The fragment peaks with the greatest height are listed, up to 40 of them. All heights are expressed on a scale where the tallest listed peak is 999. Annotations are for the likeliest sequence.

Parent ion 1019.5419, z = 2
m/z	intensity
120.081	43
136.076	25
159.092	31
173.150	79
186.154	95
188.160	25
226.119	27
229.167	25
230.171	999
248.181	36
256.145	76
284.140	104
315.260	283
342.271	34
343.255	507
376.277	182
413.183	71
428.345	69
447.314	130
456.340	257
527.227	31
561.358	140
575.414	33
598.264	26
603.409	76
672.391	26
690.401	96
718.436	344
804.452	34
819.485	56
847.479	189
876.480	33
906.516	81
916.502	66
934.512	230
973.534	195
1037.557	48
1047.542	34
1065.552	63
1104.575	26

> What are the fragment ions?
F immonium at 120.081 | W immonium at 159.092 | cleaved tag at 230.171 | int. PW-CO at 256.145 | int. PW at 284.140 | a(1) at 315.260 | b(1) at 343.255 | y(1) at 376.277 | int. PWE at 413.183 | a(2) at 428.345 | y(2) at 447.314 | b(2) at 456.340 | int. PWEN at 527.227 | y(3) at 561.358 | a(3) at 575.414 | int. PWENA at 598.264 | b(3) at 603.409 | y(4)-H2O at 672.391 | y(4) at 690.401 | b(4) at 718.436 | a(5) at 819.485 | b(5) at 847.479 | y(5) at 876.480 | a(6) at 906.516 | b(6)-H2O at 916.502 | b(6) at 934.512 | y(6) at 973.534 | a(7) at 1037.557 | b(7)-H2O at 1047.542 | b(7) at 1065.552 | y(7) at 1104.575

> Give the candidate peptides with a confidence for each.
1. [+229.1629]-LLFN[+0.9840]ESMPWENAK[+229.1629] [almost certain]

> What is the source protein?
Sodium channel protein type 7 subunit alpha (Scn7a, B1AYL1), residues 1110 to 1122.

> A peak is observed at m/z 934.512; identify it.
The m/z 934.512 peak is b(6), meaning the first 6 residues (LLFNES), charge 1+.

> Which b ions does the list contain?
b1, b2, b3, b4, b5, b6 and b7.